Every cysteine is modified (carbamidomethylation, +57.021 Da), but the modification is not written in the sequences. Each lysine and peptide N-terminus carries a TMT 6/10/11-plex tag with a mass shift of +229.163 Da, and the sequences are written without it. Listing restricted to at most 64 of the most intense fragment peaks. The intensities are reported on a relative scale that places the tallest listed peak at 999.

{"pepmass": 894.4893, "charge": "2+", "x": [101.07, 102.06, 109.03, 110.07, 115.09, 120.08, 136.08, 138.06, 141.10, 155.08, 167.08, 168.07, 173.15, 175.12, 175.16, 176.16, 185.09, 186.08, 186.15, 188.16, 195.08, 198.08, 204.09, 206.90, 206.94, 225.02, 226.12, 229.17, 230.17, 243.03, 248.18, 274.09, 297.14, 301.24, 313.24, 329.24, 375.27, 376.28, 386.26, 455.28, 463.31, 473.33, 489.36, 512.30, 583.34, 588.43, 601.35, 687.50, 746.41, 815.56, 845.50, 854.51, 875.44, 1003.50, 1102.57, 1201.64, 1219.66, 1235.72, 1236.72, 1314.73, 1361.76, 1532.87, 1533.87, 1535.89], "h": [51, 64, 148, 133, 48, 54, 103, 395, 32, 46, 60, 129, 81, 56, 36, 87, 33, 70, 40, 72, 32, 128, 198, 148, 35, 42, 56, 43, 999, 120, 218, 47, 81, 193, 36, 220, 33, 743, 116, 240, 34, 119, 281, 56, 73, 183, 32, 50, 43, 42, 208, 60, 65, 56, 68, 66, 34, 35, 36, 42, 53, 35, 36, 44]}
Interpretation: VGS(ph)GAYEQVVIK
Probability: 99%
Close rivals: -
Calculated mass: 1786.9636 Da; Backbone bonds with an ion: 8 of 11; Protein match: EEIG family member 2 (EEIG2, Q5T8I3); Observed mass: 1786.964 Da
Peaks accounted for: 376.28 y1 | 489.36 y2 | 588.43 y3 | 687.50 y4 | 815.56 y5 | 1235.72 y9 | 329.24 b1 | 386.26 b2 | 1361.76 y11-98 | 455.28 b3-98 | 512.30 b4-98 | 583.34 b5-98 | 746.41 b6-98 | 875.44 b7-98 | 1003.50 b8-98 | 1102.57 b9-98 | 1201.64 b10-98 | 1314.73 b11-98 | 301.24 a1 | 845.50 precursor-98^2+ | 101.07 imm(Q) | 102.06 imm(E) | 136.08 imm(Y) | 230.17 cleaved tag | 1236.72 y9 13C

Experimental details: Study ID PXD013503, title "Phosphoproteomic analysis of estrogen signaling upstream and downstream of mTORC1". The biological source of the sample is Homo sapiens. Experimental condition: strain: MCF-7; material: cells; mixed conditions: estrogen; estrogen plus rapamycin. The peptides were measured on Q Exactive.